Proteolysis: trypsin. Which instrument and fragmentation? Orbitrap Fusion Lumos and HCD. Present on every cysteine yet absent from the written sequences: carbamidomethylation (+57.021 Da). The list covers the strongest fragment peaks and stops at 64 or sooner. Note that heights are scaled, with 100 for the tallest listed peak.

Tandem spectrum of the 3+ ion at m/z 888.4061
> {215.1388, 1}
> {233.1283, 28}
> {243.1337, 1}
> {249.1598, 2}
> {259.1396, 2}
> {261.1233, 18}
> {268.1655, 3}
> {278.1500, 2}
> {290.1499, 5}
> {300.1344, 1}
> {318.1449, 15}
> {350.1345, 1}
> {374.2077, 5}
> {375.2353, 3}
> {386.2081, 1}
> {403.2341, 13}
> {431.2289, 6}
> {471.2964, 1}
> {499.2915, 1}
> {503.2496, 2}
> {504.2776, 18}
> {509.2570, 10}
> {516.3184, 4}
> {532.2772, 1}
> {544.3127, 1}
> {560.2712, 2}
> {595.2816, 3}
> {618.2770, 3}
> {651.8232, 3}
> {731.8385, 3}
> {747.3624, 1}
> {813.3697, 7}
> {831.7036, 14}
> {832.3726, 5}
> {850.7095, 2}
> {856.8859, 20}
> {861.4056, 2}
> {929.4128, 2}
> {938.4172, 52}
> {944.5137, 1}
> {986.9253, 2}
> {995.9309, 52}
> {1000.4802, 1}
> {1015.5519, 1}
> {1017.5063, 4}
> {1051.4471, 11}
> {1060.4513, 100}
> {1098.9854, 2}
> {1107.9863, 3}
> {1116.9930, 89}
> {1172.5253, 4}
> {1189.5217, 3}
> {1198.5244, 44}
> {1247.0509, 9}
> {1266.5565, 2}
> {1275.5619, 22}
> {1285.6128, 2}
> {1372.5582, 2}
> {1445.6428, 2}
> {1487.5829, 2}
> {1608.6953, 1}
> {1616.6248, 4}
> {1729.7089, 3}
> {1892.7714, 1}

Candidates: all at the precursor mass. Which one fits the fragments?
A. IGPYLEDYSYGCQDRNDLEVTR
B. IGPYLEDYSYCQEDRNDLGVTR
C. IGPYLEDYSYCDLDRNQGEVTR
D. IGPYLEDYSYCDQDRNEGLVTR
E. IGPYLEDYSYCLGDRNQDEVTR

(E)

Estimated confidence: 99%
Annotation: 215.14: int LE-CO, 233.13: int PY-CO, 243.13: int LE, 259.14: y2-NH3+, 261.12: int PY, 268.17: b3+, 318.14: int GPY, 374.21: int PYL, 375.24: y3+, 403.23: a4+, 431.23: b4+, 503.25: int PYLE, 504.28: y4+, 509.26: y8++, 516.32: a5+, 544.31: b5+, 595.28: y10++, 618.28: int PYLED, 651.82: y11++, 731.84: y12++, 747.36: y6+, 813.37: y13++, 831.70: y20+++, 850.71: y21+++, 856.89: y14++, 861.41: y7+, 929.41: y15-H2O++, 938.42: y15++, 986.93: y16-H2O++, 995.93: y16++, 1000.48: y8-NH3+, 1017.51: y8+, 1051.45: y17-H2O++, 1060.45: y17++, 1107.99: y18-H2O++, 1116.99: y18++, 1172.53: y10-NH3+, 1189.52: y19-H2O++, 1198.52: y19++, 1247.05: y20++, 1266.56: y21-H2O++, 1275.56: y21++, 1285.61: y11-NH3+, 1445.64: y12-NH3+, 1608.70: y13-NH3+